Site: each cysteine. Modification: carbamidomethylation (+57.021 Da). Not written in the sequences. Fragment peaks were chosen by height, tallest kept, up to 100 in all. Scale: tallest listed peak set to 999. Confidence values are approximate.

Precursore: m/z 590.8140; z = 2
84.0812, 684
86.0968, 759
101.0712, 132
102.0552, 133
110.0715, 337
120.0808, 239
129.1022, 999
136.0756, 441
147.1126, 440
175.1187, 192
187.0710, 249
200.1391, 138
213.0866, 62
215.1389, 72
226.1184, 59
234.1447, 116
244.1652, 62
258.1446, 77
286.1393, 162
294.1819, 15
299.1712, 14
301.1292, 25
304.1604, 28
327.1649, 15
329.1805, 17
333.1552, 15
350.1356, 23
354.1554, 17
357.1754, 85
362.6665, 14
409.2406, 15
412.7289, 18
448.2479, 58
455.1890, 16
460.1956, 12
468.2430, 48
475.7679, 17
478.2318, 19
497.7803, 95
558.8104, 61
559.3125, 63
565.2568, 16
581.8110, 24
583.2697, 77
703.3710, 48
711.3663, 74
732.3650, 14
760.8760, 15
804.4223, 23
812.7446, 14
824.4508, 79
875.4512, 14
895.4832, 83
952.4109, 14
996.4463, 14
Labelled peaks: 147.1126 y(1) +K, 234.1447 y(2) +S, 468.2430 y(4) +AY, 583.2697 y(5) +D, 711.3663 y(6) +K, 824.4508 y(7) +L, 412.7289 y(7)++, 895.4832 y(8) +A, 448.2479 y(8)++, 497.7803 y(9)++ +V, 187.0710 b(2) +GE, 286.1393 b(3) +V, 357.1754 b(4) +A, 129.1022 y(1)-H2O, 565.2568 y(5)-H2O, 258.1446 a(3), 329.1805 a(4), 581.8110 parent-H2O++, 350.1356 DAY internal, 478.2318 KDAY internal, 84.0812 immonium K-NH3, 86.0968 immonium L/I, 102.0552 immonium E, 136.0756 immonium Y
Proposed peptide: GEVALKDAYSK - confident
Mods: none
Elemental formula: C52H85N13O18
Backbone bonds with an ion: 8 of 10
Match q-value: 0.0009
Species: Bos taurus

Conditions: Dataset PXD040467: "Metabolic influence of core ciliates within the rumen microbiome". This sample is of Bos taurus origin. Genome-centric metaproteomics of rumen fluid from lactating dairy cows and goats fed a control hay/concentrate diet or a diet supplemented with corn oil and wheat starch, which lowers methane emission. The study asks what metabolic niches rumen ciliate protozoa occupy relative to bacteria and how diet shifts them; an independent bull feeding dataset was used for validation. The sample: material: rumen fluid; extract: SDS lysate, in-gel tryptic digest. The digesting enzyme was trypsin. Instrument = Q Exactive HF.